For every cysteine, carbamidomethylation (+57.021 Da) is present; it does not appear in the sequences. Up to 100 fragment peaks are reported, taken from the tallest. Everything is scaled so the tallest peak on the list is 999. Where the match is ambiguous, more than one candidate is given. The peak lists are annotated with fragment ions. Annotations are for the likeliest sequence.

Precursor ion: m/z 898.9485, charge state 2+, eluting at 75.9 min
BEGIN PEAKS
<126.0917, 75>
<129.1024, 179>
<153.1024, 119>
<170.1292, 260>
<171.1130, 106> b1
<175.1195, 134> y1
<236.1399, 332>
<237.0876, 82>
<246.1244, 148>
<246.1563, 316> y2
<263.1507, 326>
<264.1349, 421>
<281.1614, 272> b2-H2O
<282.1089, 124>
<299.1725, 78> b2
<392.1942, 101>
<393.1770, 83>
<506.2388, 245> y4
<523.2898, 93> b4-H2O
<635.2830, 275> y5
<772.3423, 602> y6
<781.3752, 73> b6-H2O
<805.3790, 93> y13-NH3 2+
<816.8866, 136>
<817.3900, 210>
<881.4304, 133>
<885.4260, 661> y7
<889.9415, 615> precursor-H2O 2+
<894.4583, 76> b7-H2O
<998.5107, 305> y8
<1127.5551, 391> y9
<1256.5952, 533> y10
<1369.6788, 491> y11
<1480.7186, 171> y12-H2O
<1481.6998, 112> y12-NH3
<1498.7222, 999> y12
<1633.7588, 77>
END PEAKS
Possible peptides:
  (ac)-KQELEEILHEMEAR, 0.99
Molecular formula: C76H125N21O27S
Neutral mass: 1795.882 Da

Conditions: The sample was sourced from Homo sapiens. The sample: clinical group: histologically normal; time: adult; material: rectum; extract: SDS-PAGE gel protein fractionation; method: gel fractionation, LTQ Orbitrap Elite; fraction: 06. Digestion of the proteins employed trypsin. Method used for fragmentation: HCD.